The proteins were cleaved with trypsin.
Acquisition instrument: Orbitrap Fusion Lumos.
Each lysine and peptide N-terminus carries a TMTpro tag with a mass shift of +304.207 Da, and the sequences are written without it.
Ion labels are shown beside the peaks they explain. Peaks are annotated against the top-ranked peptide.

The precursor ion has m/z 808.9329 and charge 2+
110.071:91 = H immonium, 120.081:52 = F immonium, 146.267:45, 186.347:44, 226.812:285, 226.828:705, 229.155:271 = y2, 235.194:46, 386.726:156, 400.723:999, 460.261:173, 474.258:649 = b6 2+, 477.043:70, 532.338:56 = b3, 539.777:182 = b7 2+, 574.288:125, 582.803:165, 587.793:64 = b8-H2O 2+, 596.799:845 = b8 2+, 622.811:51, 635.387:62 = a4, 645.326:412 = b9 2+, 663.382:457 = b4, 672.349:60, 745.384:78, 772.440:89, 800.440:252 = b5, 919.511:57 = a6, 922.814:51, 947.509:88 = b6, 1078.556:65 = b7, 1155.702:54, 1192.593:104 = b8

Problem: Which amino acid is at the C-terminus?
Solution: Leucine or isoleucine, symbol L/I.

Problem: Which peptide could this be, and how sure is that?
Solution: VAGMHFMNPVPL, very high, 99%

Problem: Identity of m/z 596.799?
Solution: m/z 596.799 corresponds to b8 2+, i.e. the first 8 residues (VAGMHFMN), charge 2+.

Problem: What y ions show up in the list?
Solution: y2.